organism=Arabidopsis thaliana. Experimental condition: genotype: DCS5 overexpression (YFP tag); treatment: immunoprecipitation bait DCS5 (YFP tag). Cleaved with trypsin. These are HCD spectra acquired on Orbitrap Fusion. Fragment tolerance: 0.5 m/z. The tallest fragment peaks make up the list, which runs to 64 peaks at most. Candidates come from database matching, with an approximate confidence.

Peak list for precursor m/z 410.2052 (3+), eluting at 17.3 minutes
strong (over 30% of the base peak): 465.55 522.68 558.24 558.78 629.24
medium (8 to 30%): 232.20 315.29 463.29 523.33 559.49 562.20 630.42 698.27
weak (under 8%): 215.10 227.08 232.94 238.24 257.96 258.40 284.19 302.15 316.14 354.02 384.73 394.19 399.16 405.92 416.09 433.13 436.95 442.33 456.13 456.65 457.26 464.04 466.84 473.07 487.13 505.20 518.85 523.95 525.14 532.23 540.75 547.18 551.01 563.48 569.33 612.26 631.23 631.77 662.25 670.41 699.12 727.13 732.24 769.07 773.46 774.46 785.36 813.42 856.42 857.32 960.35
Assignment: IADGSRPGNEGR - 0.99
PTMs: none
Chemical formula: C48H81N19O19
Matched intensity: 51%
Bonds covered: 7 of 11
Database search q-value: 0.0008
Precursor neutral mass: 1227.594 Da
Specificity: one end was not made by the enzyme
Order not shown by the fragments: G4-S5, G8-E10, G11-R12
Fragment ions: y2 232.20 | y6(2+) 315.29 | y9(2+) 465.55 | y10(2+) 522.68 | y5 532.23 | y11(2+) 558.24 | y6 629.24 | y6 13C 630.42 | y7 785.36